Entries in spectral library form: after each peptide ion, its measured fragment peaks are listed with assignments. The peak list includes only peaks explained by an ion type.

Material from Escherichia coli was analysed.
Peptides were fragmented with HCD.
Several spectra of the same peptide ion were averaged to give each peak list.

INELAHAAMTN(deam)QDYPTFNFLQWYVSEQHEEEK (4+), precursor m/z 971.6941
357.177, int 17 = b3;
359.119, int 21 = internal-N(deam)QD;
460.164, int 14 = internal-TN(deam)QD;
671.299, int 20 = y5;
678.357, int 14 = b6;
705.821, int 16 = b13++;
720.369, int 13 = internal-PTFNFL;
749.396, int 23 = b7;
771.028, int 23 = y18+++;
799.356, int 13 = y6;
820.431, int 46 = b8;
928.399, int 12 = y7;
951.471, int 43 = b9;
1015.430, int 63 = y8;
1052.519, int 24 = b10;
1056.989, int 14 = y16++;
1107.511, int 13 = y17++;
1114.500, int 41 = y9;
1147.530, int 21 = y18-NH3++;
1156.038, int 100 = y18++;
1167.545, int 16 = b11;
1237.573, int 24 = y19++;
1238.056, int 20 = y19++ 13C;
1277.567, int 50 = y10;
1410.634, int 42 = b13;
1463.642, int 48 = y11;
1573.699, int 28 = b14;
1574.686, int 32 = y12-NH3;
1591.703, int 25 = y12;
1704.788, int 16 = y13
Confidence: very high, 99%

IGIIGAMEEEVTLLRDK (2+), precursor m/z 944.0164
130.087, int 16 = y1-NH3;
147.113, int 13 = y1;
171.113, int 17 = b2;
187.145, int 19 = internal-TL-CO;
197.129, int 12 = internal-TL-H2O;
215.140, int 19 = internal-TL;
242.150, int 15 = internal-IGA;
244.130, int 24 = y2-H2O;
341.222, int 13 = internal-GIIG;
418.243, int 13 = y3;
531.328, int 12 = y4;
745.463, int 23 = y6;
745.880, int 22 = y13++;
746.372, int 13 = y13++ 13C;
802.424, int 36 = y14++;
844.530, int 17 = y7;
887.475, int 12 = y16++;
973.572, int 19 = y8;
1102.615, int 29 = y9;
1231.658, int 42 = y10;
1362.694, int 55 = y11;
1433.733, int 28 = y12;
1490.758, int 100 = y13;
1603.837, int 21 = y14
Confidence: very high, 99%